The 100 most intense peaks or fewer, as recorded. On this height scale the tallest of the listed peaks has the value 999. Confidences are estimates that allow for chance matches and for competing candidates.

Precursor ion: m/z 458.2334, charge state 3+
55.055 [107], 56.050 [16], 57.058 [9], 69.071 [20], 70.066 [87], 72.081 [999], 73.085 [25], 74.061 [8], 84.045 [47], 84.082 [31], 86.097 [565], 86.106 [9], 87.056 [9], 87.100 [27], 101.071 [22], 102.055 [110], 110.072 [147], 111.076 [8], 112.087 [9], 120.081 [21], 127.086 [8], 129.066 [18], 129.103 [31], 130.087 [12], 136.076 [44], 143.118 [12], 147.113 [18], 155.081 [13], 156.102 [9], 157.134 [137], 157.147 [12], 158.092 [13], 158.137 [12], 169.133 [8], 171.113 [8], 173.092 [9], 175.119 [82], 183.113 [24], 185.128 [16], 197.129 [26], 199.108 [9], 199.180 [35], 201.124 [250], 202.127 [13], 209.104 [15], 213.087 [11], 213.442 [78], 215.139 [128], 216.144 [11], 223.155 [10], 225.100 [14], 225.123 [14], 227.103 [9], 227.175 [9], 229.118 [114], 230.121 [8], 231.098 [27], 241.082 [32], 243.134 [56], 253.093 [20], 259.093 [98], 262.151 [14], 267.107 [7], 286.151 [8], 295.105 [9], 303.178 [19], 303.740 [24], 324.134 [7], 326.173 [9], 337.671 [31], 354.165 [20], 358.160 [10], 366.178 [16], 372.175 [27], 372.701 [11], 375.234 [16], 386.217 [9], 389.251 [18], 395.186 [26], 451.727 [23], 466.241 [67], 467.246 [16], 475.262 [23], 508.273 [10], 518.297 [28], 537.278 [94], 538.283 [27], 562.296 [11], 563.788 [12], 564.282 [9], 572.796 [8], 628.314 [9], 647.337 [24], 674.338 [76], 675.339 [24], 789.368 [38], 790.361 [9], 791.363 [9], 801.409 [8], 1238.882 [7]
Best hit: VEEIIDHAYQR [very high, 99%]
Modified residues: none
Elemental formula: C60H93N17O20
Intensity explained: 77%
Cleavages seen: 9 of 10
Protein's organism: Fructobacillus tropaeoli
Order not shown by the fragments: V1-E2
Peak identities:
72.081,Imm-V
86.097,Imm-L/I
201.124,a2
110.072,Imm-H
215.139,int(EI-CO)
229.118,b2
102.055,Imm-E
259.093,int(EE)
537.278,y4
175.119,y1
674.338,y5
466.241,y3
243.134,int(EI)
84.045,Imm-E-H2O
136.076,Imm-Y
789.368,y6
199.180,int(II-CO)
241.082,int(EE-H2O)
337.671,y5++
372.175,int(EEI)
87.100,Imm-L/I 13C
538.283,y4 13C
231.098,int(EE-CO)
395.186,y6++
73.085,Imm-V 13C
675.339,y5 13C
451.727,y7++
101.071,Imm-Q
253.093,int(DH)
354.165,int(EEI-H2O)
303.178,y2
366.178,int(IDH)
467.246,y3 13C
209.104,int(HA)
225.123,int(EI-H2O)
225.100,int(DH-CO)
202.127,a2 13C
158.092,y1-NH3
563.788,y9-H2O++
216.144,int(EI-CO) 13C
358.160,b3
508.273,y8++
227.175,int(II)
112.087,Imm-R-NH3
564.282,y9-NH3++
286.151,y2-NH3
230.121,b2 13C
572.796,y9++
111.076,Imm-H 13C
Probable co-eluting peptide: LGPEEITR/2 at m/z 457.75, with b2 171.113, y3 389.251, y4 518.297, y5 647.337, y7 801.409

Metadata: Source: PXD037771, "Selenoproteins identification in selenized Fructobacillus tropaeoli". In terms of species, the sample is from Fructobacillus tropaeoli. Conditions of this sample: strain: CRL 2034; material: cell-free extract; medium: MRSf; time: 24 h growth; extract: size-exclusion chromatography selenium peak fraction, trypsin digest. The digestion used trypsin. The instrument was Q Exactive HF, and the fragmentation method was HCD.